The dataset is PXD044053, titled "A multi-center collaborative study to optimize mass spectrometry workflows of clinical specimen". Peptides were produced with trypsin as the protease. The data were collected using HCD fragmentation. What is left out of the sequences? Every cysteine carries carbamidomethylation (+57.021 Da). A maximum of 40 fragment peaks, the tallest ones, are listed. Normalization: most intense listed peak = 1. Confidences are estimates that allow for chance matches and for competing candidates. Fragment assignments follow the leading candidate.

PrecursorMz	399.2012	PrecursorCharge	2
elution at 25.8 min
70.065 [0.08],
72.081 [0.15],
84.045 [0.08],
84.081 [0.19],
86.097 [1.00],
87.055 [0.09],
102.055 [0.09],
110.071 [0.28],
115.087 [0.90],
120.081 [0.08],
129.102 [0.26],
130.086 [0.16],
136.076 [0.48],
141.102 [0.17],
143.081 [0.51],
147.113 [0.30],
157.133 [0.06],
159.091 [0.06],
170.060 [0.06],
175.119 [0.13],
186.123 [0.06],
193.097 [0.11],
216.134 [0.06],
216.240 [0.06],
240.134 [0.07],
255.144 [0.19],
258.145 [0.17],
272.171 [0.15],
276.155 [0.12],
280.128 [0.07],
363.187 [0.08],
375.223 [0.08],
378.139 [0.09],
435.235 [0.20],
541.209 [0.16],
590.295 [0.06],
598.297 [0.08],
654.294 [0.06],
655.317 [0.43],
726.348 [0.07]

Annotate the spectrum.
175.119 → y(1) +R
272.171 → y(2) +P
435.235 → y(3) +Y
598.297 → y(4) +Y
655.317 → y(5) +G
143.081 → b(2) +AA
255.144 → y(2)-NH3
115.087 → a(2)
70.065 → immonium P
136.076 → immonium Y

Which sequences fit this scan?
* AAGYYPR [0.99]

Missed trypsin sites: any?
No.